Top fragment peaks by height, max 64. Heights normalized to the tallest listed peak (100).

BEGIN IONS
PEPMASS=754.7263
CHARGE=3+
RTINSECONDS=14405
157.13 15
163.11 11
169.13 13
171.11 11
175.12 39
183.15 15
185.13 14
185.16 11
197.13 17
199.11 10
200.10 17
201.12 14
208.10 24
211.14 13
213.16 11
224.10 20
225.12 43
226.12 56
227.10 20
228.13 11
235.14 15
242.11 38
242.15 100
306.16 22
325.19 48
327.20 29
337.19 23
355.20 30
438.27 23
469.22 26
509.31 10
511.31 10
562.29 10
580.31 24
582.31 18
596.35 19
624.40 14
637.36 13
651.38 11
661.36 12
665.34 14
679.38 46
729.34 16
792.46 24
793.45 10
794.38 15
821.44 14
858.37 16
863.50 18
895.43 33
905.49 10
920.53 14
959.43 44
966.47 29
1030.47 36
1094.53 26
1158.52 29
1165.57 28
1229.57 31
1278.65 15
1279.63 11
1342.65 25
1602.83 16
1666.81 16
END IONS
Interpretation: LQPGSLPQVLAQATEM[+15.9949]LYMR - firm
Elemental formula: C99H164N26O30S2
Calculated mass: 2261.1548 Da
Backbone bonds with an ion: 13 of 19
Protein match: Nuclear cap-binding protein subunit 1 (NCBP1, Q09161)
Species: Homo sapiens
Order not fixed by the main ion series: L1-Q2, P3-L6, P7-Q8, T14-E15
Matched peaks:
mz,ion
175.12,y1
306.16,y2
469.22,y3
582.31,y4
729.34,y5
959.43,y7
1030.47,y8
1158.52,y9
1229.57,y10
1342.65,y11
1666.81,y14
242.15,b2
596.35,b6
821.44,b8
920.53,b9
895.43,y7-CH4SO
966.47,y8-CH4SO
1094.53,y9-CH4SO
1165.57,y10-CH4SO
1278.65,y11-CH4SO
1602.83,y14-CH4SO
225.12,b2-NH3
224.10,PGS-H2O internal
242.11,PGS internal
325.19,PQV internal
355.20,PGSL internal
438.27,LPQV internal
509.31,PQVLA internal
580.31,PGSLPQ internal

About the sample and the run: The sample analysed here came from Homo sapiens. Sample details: material: cell line; strain: JHOS2. Protein cleavage by trypsin. These are HCD spectra.